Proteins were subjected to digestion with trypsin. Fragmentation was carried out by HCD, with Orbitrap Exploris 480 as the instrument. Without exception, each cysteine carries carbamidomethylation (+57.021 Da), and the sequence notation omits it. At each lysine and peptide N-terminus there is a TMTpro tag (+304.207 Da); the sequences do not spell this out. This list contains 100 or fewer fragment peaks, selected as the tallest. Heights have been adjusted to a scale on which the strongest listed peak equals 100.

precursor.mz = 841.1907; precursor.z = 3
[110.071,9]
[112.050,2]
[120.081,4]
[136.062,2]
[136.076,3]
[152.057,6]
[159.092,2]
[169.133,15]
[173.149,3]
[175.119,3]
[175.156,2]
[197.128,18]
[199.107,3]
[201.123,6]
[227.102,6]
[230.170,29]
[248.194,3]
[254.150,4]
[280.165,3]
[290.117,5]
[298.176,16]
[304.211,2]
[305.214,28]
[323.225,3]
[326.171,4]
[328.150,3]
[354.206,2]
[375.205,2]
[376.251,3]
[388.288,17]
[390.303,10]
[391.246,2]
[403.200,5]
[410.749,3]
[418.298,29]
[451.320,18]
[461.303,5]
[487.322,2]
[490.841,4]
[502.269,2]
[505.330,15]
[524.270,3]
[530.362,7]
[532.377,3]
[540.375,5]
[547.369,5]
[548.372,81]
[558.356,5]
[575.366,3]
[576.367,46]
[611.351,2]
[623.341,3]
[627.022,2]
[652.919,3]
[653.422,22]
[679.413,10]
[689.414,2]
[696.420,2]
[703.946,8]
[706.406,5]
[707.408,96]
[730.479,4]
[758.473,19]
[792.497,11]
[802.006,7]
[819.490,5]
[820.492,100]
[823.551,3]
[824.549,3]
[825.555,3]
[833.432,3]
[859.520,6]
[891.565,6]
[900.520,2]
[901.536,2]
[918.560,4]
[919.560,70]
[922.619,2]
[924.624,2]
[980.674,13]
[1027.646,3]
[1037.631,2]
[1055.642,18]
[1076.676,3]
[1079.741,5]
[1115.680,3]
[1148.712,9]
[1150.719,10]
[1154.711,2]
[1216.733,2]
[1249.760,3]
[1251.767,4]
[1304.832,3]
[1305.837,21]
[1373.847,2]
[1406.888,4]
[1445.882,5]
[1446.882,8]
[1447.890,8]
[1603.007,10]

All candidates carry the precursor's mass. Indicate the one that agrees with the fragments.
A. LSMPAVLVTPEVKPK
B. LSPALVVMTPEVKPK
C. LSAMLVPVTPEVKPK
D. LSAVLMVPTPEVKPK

Choice C, LSAMLVPVTPEVKPK. Tally of matched b and y ions: 14 for A, 14 for B, 20 for C and 18 for D.

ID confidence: very strong, 99%
Matched peaks: int. VP-CO 169.133, int. VP 197.128, int. TP 199.107, int. VT 201.123, int. PE 227.102, int. PVT-H2O 280.165, int. SAM 290.117, int. PVT 298.176, whole tag 305.214, int. PEV 326.171, int. TPE 328.150, a1+ 390.303, int. SAML 403.200, b1+ 418.298, y1+ 451.320, b2-H2O+ 487.322, y3++ 490.841, b2+ 505.330, int. PVTPE 524.270, y2-H2O+ 530.362, int. VK 532.377, y4++ 540.375, y2+ 548.372, b3-H2O+ 558.356, b3+ 576.367, int. PVTPEV 623.341, y6++ 653.422, a4+ 679.413, y7++ 703.946, b4+ 707.408, int. PEVK 758.473, a5+ 792.497, y9++ 802.006, b5+ 820.492, a6+ 891.565, b6+ 919.560, y3+ 980.674, y4+ 1079.741, b8+ 1115.680, b9+ 1216.733, y6+ 1305.837, y7+ 1406.888, y9+ 1603.007